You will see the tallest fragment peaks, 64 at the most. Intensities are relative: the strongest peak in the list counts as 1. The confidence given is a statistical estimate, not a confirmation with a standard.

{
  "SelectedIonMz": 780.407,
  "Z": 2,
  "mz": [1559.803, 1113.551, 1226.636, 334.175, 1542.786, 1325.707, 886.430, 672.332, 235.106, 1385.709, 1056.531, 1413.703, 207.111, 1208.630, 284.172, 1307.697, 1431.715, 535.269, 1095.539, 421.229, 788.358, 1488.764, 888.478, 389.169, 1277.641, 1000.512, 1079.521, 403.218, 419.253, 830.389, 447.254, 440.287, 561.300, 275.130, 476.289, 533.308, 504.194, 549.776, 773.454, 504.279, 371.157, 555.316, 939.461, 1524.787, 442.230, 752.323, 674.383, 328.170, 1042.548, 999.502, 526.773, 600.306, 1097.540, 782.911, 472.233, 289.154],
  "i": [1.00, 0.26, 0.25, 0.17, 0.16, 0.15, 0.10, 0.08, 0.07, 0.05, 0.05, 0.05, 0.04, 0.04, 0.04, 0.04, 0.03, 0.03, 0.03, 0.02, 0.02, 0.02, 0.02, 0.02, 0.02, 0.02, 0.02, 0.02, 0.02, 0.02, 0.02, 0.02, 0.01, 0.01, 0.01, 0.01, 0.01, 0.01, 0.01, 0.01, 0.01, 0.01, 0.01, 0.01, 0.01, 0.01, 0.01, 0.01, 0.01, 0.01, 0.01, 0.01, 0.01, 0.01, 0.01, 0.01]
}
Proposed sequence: AYVIGGLVDHNHHK
Est. probability: 99%
Mods: none
Formula: C70H106N22O19
Calculated mass: 1558.8005 Da
Bond coverage: 13 of 13
Fragment assignments:
| m/z | ion |
|---|---|
| 207.111 | a2 |
| 235.106 | b2 |
| 284.172 | y2 |
| 334.175 | b3 |
| 389.169 | internal HNH |
| 403.218 | y3-H2O |
| 421.229 | y3 |
| 447.254 | b4 |
| 476.289 | a5 |
| 504.194 | internal DHNH |
| 504.279 | b5 |
| 533.308 | a6 |
| 535.269 | y4 |
| 561.300 | b6 |
| 672.332 | y5 |
| 674.383 | b7 |
| 773.454 | b8 |
| 886.430 | y7 |
| 888.478 | b9 |
| 999.502 | y8 |
| 1056.531 | y9 |
| 1095.539 | y10-H2O |
| 1113.551 | y10 |
| 1208.630 | y11-H2O |
| 1226.636 | y11 |
| 1307.697 | y12-H2O |
| 1325.707 | y12 |
| 1385.709 | a13 |
| 1413.703 | b13 |
| 1488.764 | y13 |
| 1559.803 | precursor |

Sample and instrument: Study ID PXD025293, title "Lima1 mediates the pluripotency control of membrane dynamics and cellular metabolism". Organism of origin: Mus musculus. Sample details: treatment: proximity-dependent biotinylation of Lima1 interactors; extract: anti-biotin antibody enrichment of biotinylated peptides. For digestion, trypsin was used. Run on timsTOF Pro. The peak lists were processed by MaxQuant, which moves fragments of known charge to their 1+ m/z.